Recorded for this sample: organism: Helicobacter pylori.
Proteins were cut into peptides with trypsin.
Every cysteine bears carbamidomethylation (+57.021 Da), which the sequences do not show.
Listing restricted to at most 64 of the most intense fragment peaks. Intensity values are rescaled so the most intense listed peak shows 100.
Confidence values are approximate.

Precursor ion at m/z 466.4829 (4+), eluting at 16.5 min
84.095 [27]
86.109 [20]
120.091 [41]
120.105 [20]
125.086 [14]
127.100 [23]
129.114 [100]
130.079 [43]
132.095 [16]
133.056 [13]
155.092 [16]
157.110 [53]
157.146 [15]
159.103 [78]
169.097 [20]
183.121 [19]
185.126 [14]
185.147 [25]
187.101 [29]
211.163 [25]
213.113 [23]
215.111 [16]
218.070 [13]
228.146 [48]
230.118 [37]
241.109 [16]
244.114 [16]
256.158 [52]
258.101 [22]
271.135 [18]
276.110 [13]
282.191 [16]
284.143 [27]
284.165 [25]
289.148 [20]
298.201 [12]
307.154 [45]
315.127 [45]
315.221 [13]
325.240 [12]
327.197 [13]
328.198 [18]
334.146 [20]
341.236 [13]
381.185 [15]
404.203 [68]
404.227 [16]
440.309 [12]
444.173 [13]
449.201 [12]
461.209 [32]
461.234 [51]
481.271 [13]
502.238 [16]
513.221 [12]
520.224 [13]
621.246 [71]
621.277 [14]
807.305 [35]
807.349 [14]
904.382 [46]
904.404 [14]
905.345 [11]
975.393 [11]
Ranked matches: {"GVALVDFWAPWCGPCK": "90%"}
Modifications: only the fixed ones
Calculated mass: 1861.8644 Da
Precursor mass error: +20.4 ppm
Explained intensity: 18%
Bonds covered: 7 of 15
Species: Helicobacter pylori
Residues the ladder does not order: G1-W8, C15-K16
Ion assignments:
621.246,y(5)
404.203,y(3)
904.382,y(7)
307.154,y(2)
461.209,y(4)
807.349,y(6)
444.173,y(7)-NH3 2+
975.393,y(8)